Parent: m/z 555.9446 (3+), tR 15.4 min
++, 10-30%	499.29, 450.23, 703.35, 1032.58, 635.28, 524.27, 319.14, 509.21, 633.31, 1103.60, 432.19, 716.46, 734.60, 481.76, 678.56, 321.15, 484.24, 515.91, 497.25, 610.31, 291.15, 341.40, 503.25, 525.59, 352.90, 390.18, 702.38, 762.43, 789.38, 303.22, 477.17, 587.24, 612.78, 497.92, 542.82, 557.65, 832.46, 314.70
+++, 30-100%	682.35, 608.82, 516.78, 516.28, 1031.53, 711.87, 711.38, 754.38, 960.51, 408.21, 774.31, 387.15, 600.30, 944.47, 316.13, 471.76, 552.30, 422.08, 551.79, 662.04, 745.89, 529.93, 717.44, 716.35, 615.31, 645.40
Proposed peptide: ASSGFNAAEDAQTLRK
Reliability: high
Mods: none; Precursor mass error: +0.1 ppm; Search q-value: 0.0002
Peak labels:
| m/z | ion |
|---|---|
| 319.14 | int. GFN |
| 387.15 | int. AAED |
| 432.19 | b5-H2O |
| 471.76 | y8-H2O(2+) |
| 503.25 | y14(3+) |
| 516.28 | y9(2+) |
| 516.78 | y9(2+) iso1 |
| 551.79 | y10(2+) |
| 552.30 | y10(2+) iso1 |
| 600.30 | y11-NH3(2+) |
| 608.82 | y11(2+) |
| 635.28 | b7 |
| 645.40 | y5 |
| 682.35 | y12(2+) |
| 754.38 | y14(2+) |
| 789.38 | y15-NH3(2+) |
| 960.51 | y8 |
| 1031.53 | y9 |

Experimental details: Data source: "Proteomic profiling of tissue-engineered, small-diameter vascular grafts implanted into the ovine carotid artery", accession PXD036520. Source species: Ovis aries. Cleaved with trypsin. Spectra from timsTOF Pro.